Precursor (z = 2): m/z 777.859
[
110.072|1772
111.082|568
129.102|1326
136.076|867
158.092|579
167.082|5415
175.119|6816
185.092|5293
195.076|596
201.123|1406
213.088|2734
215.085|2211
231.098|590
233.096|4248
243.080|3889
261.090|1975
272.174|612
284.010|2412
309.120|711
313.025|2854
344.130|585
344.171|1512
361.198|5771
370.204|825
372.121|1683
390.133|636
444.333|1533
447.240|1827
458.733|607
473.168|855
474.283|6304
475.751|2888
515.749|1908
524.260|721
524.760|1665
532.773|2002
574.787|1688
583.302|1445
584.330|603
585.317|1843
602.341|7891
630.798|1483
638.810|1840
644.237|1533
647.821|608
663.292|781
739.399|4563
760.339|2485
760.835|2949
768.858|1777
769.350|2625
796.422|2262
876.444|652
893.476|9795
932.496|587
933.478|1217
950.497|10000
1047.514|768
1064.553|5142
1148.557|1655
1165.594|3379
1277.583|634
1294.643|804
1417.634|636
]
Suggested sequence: EMETNGPGHQLWR (very high)
Modified residues: none
Matched intensity: 69%
Precursor neutral mass: 1553.703 Da
Order not fixed by the main ion series: E1-M2
Explained peaks:
H immonium: 110.072
y1-NH3: 158.092
y1: 175.119
ET-H2O internal: 213.088
ET internal: 231.098
a2: 233.096
b2-H2O: 243.080
b2: 261.090
y2-NH3: 344.171
y2: 361.198
b3-H2O: 372.121
b3: 390.133
y7++: 447.240
b4-H2O: 473.168
y3: 474.283
y8++: 475.751
y9-NH3++: 524.260
y9++: 532.773
y10-NH3++: 574.787
y10++: 583.302
y4-H2O: 584.330
y4-NH3: 585.317
y4: 602.341
y11-H2O++: 638.810
b6-H2O: 644.237
y11++: 647.821
y5: 739.399
precursor-H2O++: 768.858
precursor-NH3++: 769.350
y6: 796.422
y7-NH3: 876.444
y7: 893.476
y8-NH3: 933.478
y8: 950.497
y9-NH3: 1047.514
y10-NH3: 1148.557
y10: 1165.594

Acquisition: Sample: Homo sapiens. Protease for the digest: trypsin. MS/MS fragmentation: HCD.